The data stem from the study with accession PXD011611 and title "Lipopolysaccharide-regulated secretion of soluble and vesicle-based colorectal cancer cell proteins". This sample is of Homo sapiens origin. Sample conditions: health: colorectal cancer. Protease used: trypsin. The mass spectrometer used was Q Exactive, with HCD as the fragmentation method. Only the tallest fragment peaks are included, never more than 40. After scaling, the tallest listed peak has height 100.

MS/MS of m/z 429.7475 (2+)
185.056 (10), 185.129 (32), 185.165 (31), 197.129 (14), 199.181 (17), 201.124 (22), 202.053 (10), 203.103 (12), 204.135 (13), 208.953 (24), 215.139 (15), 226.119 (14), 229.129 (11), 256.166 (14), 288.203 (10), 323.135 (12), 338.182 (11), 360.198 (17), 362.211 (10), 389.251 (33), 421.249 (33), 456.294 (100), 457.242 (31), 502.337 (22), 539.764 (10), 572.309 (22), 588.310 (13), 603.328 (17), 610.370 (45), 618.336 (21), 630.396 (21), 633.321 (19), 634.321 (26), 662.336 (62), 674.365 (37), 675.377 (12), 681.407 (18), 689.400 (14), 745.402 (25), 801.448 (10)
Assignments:
y2 +LR: 288.203
y4 +PA: 456.294
y5 +M[+15.9949]: 603.328
y6 +A: 674.365
y7 +A: 745.402
b2 +LA: 185.129
b3 +A: 256.166
y6-64: 610.370
y7-64: 681.407
Ranking:
#1 LAAM[+15.9949]PALR (0.99)
Calculated mass: 857.4793 Da | Precursor mass error: +1.3 ppm | Backbone bonds with an ion: 5 of 7 | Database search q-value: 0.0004 | Protein match: Leucine-rich repeat-containing protein 20 (LRRC20, Q8TCA0) | Residues: 140-147 | Protein's organism: Homo sapiens | Stretches of unproven order: P5-A6, L7-R8